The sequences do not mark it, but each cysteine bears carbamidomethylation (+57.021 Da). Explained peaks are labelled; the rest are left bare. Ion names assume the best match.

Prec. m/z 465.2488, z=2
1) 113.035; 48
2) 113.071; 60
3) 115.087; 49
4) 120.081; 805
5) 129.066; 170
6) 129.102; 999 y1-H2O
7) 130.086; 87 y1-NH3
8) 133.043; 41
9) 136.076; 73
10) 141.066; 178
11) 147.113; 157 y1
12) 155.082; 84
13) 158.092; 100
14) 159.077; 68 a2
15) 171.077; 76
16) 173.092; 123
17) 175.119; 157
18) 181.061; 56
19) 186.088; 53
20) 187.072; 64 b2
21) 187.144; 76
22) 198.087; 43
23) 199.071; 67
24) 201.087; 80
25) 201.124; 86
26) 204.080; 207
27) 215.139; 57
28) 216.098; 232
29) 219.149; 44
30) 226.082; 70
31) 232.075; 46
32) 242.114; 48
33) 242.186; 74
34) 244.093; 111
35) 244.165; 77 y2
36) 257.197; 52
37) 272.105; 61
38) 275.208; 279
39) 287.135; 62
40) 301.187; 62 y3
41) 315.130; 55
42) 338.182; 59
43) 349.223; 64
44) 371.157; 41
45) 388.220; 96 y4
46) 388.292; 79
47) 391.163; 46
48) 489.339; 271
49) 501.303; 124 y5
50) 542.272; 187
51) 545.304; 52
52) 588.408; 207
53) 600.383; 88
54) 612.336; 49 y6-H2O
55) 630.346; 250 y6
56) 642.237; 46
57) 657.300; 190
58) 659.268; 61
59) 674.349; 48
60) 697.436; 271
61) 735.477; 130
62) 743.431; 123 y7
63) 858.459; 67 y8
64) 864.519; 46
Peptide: ADIEISGPK
P(correct): 0.99
Formula: C40H68N10O15 | Theoretical neutral mass: 928.4866 Da | Mass error: -3.8 ppm | Backbone bonds with an ion: 8 of 8 | From protein: Neuroblast differentiation-associated protein AHNAK (AHNAK, Q09666) | Organism: Homo sapiens | Order not fixed by the main ion series: none

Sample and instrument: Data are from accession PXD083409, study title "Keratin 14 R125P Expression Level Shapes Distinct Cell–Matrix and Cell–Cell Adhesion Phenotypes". The sample originates from Homo sapiens. Cells grown 72 h, crosslinked with DTBP, lysed in RIPA, cell bodies washed off, adhesion complexes scraped, acetone-precipitated, in-gel trypsin digested; nanoLC-MS/MS (UltiMate 3000, Q Exactive HF, 60 min gradient), Mascot/Scaffold spectral counting. Sample conditions: material: integrin adhesion complexes from keratinocytes; time: 72 h culture; extract: DTBP-crosslinked integrin adhesion complex isolation, in-gel trypsin digestion. Peptides were produced with trypsin as the protease. Measured on Q Exactive HF.